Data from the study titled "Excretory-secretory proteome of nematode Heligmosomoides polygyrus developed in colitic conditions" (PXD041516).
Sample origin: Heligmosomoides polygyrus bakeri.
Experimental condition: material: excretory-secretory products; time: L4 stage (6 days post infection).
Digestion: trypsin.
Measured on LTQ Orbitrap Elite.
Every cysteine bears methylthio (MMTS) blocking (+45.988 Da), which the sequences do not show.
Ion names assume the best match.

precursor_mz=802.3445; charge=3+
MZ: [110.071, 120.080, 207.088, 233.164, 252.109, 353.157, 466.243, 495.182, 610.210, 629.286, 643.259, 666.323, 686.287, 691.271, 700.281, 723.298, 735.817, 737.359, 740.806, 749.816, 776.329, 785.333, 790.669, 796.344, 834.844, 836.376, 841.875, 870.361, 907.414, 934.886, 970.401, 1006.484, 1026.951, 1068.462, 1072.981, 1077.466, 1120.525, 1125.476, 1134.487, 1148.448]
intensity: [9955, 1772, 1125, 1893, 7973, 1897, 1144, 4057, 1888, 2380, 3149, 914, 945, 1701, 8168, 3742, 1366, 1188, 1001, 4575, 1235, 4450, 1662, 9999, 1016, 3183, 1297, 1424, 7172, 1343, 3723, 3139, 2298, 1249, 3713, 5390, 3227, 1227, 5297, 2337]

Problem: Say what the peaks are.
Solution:
110.07  H immonium
120.08  F immonium
252.11  b2
353.16  b3
466.24  b4
495.18  y4
610.21  y5
643.26  b11^2+
666.32  b6
691.27  b12-H2O^2+
700.28  b12^2+
723.30  y6
737.36  b7
740.81  b13-H2O^2+
749.82  b13^2+
776.33  b14-H2O^2+
785.33  b14^2+
796.34  precursor-H2O^3+
834.84  y14^2+
836.38  y7
841.88  b15^2+
870.36  y15^2+
907.41  y8
934.89  y16^2+
970.40  y17^2+
1006.48  y9
1026.95  y18^2+
1068.46  y19-H2O^2+
1077.47  y19^2+
1120.53  y10
1125.48  y20-H2O^2+
1134.49  y20^2+
1148.45  b10

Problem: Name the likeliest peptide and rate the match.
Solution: HNTIAEAFCDHNVAIIDGNCR [99%]

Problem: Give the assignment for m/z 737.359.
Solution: The ion observed at m/z 737.359 is b7. It represents the first 7 residues (HNTIAEA), charge 1+.

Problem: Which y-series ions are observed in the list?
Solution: y4, y5, y6, y7, y8, y9, y10, y14, y15, y16, y17, y18, y19 and y20.

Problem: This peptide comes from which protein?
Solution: Sushi domain-containing protein (HPBE_LOCUS9434, A0A183FPB0), residues 84 to 104.